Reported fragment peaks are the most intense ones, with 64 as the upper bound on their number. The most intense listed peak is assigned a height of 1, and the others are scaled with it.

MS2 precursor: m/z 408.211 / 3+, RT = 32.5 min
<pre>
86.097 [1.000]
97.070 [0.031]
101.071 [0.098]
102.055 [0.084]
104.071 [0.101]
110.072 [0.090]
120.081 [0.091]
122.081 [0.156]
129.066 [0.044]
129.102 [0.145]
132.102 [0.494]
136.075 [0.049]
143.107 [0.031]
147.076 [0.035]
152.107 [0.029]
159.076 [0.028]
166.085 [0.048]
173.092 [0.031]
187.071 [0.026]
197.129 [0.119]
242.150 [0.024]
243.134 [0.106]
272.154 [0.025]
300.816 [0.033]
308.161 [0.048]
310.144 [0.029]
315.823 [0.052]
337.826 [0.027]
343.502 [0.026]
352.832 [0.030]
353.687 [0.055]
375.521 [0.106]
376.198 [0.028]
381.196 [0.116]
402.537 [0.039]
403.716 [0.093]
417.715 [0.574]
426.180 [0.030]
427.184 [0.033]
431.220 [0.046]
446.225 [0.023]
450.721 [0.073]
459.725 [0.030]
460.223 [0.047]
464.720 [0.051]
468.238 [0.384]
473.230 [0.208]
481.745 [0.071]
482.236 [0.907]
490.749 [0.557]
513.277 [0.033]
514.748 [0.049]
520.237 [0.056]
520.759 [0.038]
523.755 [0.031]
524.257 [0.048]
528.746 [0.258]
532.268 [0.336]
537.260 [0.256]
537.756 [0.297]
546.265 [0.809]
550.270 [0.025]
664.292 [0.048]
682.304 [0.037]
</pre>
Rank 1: TERRYQEQL 99%
Modified residues: none
Molecular formula: C51H83N17O18
Monoisotopic mass: 1221.6102 Da
Taxon: Homo sapiens
Neutral mass: 1221.611 Da
Annotated peaks: [(86.097, "immonium L/I"), (482.236, "b7^2"), (546.265, "b8^2"), (417.715, "b6^2"), (132.102, "y1"), (537.756, "b8-17^2"), (537.260, "b8-18^2"), (473.230, "b7-18^2"), (243.134, "y2-17"), (101.071, "immonium Q"), (102.055, "immonium E"), (353.687, "b5^2"), (136.075, "immonium Y"), (402.537, "parent-17^3"), (272.154, "b4^2"), (242.150, "y2-18")]

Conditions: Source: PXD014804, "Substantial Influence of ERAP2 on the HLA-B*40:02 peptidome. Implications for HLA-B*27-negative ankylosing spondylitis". In terms of species, the sample is from Homo sapiens. Sample details: strain: HMy2.C1R transfected with HLA-B*40:02; material: B lymphoblastoid cells; extract: HLA class I-bound peptides (W6/32 immunoaffinity, acid elution). The experiment did not involve protease digestion of the sample. The fragmentation method was HCD, and the measurements were made on Q Exactive.